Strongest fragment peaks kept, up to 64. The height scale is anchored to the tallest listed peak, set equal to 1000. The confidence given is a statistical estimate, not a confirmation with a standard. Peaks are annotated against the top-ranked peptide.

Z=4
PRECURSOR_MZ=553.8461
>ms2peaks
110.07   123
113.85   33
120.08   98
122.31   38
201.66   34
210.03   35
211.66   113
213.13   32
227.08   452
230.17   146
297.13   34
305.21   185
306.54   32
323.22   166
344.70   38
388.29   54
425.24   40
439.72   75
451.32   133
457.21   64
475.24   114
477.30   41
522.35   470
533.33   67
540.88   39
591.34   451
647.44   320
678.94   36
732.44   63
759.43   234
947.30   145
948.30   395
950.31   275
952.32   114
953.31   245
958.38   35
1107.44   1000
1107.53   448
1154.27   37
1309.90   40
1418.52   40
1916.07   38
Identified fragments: 451.32 is y1, 647.44 is y3, 477.30 is b2, 591.34 is b4, 759.43 is b6, 120.08 is immonium F, 305.21 is tag ion
Peptide matches:
1. (+304.21)-ATGGPAVFQK(+304.21)PVK(+304.21) 90%
Chemical formula: C84[13C]21H173N19[15N]6O25
Calculated mass: 2211.3561 Da
Precursor error: -0.4 ppm
Intensity explained: 22%
Bonds covered: 5 of 12
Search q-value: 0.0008
Source protein: BR serine/threonine kinase 2 (Brsk2, A0A8I6ABA6)
Residues: 699-711
Taxon: Rattus norvegicus
Observed mass: 2211.355 Da

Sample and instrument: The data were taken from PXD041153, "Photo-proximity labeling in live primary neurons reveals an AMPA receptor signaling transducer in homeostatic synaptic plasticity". Sample origin: Rattus norvegicus. Proteins were subjected to digestion with trypsin. Spectra were acquired on Orbitrap Exploris 480. The peak lists were processed by MaxQuant, which moves fragments of known charge to their 1+ m/z.